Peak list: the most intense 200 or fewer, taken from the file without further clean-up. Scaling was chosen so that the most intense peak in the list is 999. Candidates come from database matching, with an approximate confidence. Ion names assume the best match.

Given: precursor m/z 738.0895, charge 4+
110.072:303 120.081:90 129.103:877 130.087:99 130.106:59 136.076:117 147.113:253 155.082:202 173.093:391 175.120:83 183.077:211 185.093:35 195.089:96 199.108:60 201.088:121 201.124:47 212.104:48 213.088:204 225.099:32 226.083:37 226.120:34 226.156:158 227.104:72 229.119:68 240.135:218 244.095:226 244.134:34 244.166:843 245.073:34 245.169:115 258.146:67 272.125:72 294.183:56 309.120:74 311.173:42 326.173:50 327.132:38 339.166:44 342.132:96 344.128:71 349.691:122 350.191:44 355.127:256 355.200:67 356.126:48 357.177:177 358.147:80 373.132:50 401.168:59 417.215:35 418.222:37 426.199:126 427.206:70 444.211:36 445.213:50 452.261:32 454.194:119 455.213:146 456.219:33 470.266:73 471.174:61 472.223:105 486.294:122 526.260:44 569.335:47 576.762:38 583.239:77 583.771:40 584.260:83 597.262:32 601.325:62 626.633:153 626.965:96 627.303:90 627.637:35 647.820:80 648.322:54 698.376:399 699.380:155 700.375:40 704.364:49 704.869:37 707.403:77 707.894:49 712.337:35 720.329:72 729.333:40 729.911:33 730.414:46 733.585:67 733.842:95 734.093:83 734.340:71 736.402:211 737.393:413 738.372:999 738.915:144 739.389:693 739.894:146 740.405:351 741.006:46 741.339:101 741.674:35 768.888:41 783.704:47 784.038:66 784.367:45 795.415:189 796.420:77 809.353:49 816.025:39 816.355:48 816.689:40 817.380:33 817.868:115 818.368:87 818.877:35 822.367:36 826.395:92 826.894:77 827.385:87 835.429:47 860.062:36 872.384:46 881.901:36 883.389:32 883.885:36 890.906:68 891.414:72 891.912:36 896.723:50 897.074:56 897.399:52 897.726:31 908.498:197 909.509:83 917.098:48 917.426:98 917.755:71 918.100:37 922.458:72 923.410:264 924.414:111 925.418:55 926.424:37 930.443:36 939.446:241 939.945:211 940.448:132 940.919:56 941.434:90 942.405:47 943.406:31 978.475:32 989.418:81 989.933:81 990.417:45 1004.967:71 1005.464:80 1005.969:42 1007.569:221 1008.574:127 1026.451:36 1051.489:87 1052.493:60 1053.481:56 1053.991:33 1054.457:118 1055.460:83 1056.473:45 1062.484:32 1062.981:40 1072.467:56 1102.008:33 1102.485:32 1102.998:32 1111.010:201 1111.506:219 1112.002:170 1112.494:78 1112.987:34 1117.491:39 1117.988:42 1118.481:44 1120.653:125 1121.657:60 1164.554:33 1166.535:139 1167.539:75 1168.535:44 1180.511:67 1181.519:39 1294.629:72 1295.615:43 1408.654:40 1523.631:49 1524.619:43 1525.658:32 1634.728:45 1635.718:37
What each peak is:
y1 +K 147.11
y2 +P 244.17
y4 +LE 486.29
y5 +D 601.33
y6 +P 698.38
y6++ 349.69
y7 +H 835.43
y7++ 418.22
y8 +S 922.46
y9++ +E 526.26
y10 +D 1166.54
y10++ 583.77
y11 +K 1294.63
y11++ 647.82
y12++ +L 704.36
y13++ +E 768.89
y16++ +PED 939.45
y16+++ 626.63
y17++ +M 1004.97
y18++ +D 1062.48
y19++ +P 1111.01
y19+++ 741.01
y20+++ +K 783.70
y24+++ 917.10
b2 +EA 201.09
b4 +GD 373.13
b8 826.40
b9 +D 941.43
b10 +M 1072.47
y1-H2O 129.10
y1-NH3 130.09
y2-H2O 226.16
y3-H2O 355.20
y16-H2O++ 930.44
y18-H2O++ 1053.48
y19-H2O++ 1102.01
y19-NH3++ 1102.49
b2-H2O 183.08
b4-H2O 355.13
b5-H2O 454.19
b6-H2O 583.24
b9-H2O 923.41
b10-H2O 1054.46
b17-H2O++ 940.92
b20-H2O++ 1117.49
a2 173.09
p-H2O++++ 733.59
p-NH3++++ 733.84
int(PD-CO) 185.09
int(PE-CO) 199.11
int(VE-CO) 201.12
int(PD) 213.09
int(SH) 225.10
int(PE) 227.10
int(VE) 229.12
int(EK-H2O) 240.14
int(AGD) 244.10
int(EK) 258.15
int(GDV) 272.13
int(PDL) 326.17
int(PED) 342.13
int(PDM) 344.13
int(MPE) 358.15
int(GDVE) 401.17
int(PDLE) 455.21
int(PEDE) 471.17
int(KPDM) 472.22
int(PEDEL) 584.26
imm H 110.07
y1-H2O iso1 130.11
y2 iso1 245.17
y6++ iso1 350.19
int(PDLE) iso1 456.22
y16+++ iso1 626.97
y16+++ iso2 627.30
y16+++ iso3 627.64
y11++ iso1 648.32
y6 iso1 699.38
y12++ iso1 704.87
p-NH3++++ iso1 734.09
p-NH3++++ iso2 734.34
y19+++ iso1 741.34
y19+++ iso2 741.67
y20+++ iso1 784.04
y20+++ iso2 784.37
y24+++ iso1 917.43
y24+++ iso2 917.76
b9-H2O iso1 924.41
b9-H2O iso2 925.42
b9-H2O iso3 926.42
y16++ iso1 939.95
y16++ iso2 940.45
y17++ iso1 1005.46
y17++ iso2 1005.97
y18-H2O++ iso1 1053.99
b10-H2O iso1 1055.46
y18++ iso1 1062.98
y19++ iso1 1111.51
y19++ iso2 1112.00
b20-H2O++ iso1 1117.99
b20-H2O++ iso2 1118.48
y10 iso1 1167.54
y10 iso2 1168.54
Match: EAGDVEKPDMPEDELKDESHPDLEPK
Posterior probability: 99%
PTMs: none; Chemical formula: C124H193N31O50S; Precursor error: +1.9 ppm; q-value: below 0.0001; Order not shown by the fragments: E1-A2, G3-D4, V5-E6, P11-D13, L23-E24

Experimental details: Protein digestion was performed with trypsin. Ions fragmented via HCD.